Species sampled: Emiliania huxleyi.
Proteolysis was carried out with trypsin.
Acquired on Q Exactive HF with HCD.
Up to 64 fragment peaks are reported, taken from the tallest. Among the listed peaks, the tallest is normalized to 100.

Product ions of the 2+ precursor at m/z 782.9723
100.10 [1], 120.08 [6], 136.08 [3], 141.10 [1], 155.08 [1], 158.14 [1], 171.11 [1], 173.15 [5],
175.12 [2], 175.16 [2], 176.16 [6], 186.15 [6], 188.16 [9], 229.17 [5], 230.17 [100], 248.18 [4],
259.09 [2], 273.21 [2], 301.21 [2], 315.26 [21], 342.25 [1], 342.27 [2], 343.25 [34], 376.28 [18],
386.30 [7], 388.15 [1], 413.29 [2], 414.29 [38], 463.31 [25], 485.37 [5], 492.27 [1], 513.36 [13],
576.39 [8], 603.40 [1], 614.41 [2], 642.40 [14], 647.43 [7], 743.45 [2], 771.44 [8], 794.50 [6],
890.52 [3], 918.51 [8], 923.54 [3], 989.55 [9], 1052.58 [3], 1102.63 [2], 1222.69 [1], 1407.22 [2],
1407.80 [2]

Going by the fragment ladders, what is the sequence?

The neutral mass is 1563.930 Da for the 2+ precursor at m/z 782.9723.

y ions: C-terminus first, starting mass water plus a proton (19.018):
y1 376.28: +357.26 = K(+229.16)
y2 463.31: +87.03 = S
y3 576.39: +113.08 = L/I
y4 647.43: +71.04 = A
y5 794.50: +147.07 = F
y6 923.54: +129.04 = E
y7 1052.58: +129.04 = E
y9 1222.69: +170.11 = a gap consistent with A + V, or G + L/I
From: last y ion; to: whole peptide (MH+); difference: 342.25 = L/I with the terminal +229.16

b series read N-terminus first; origin at a proton (1.007):
b1 343.25: +342.24 = L/I with the terminal +229.16
b2 414.29: +71.04 = A
b3 513.36: +99.07 = V
b4 642.40: +129.04 = E
b5 771.44: +129.04 = E
b6 918.51: +147.07 = F
b7 989.55: +71.04 = A
b8 1102.63: +113.08 = L/I
Last b ion to MH+ minus water: 444.30 = a gap consistent with K(+229.16) + S

The matching peptide is (+229.16)-LAVEEFAISK(+229.16); 1563.928 Da is its calculated mass. Caveat: nothing in these steps tells L from I.

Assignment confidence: 99%
Ion assignments:
mz,ion
376.28,y1
463.31,y2
576.39,y3
647.43,y4
794.50,y5
923.54,y6
1052.58,y7
1222.69,y9
343.25,b1
414.29,b2
513.36,b3
642.40,b4
771.44,b5
918.51,b6
989.55,b7
1102.63,b8
315.26,a1
386.30,a2
485.37,a3
614.41,a4
743.45,a5
890.52,a6
171.11,int AV
259.09,int EE
120.08,imm(F)
230.17,intact tag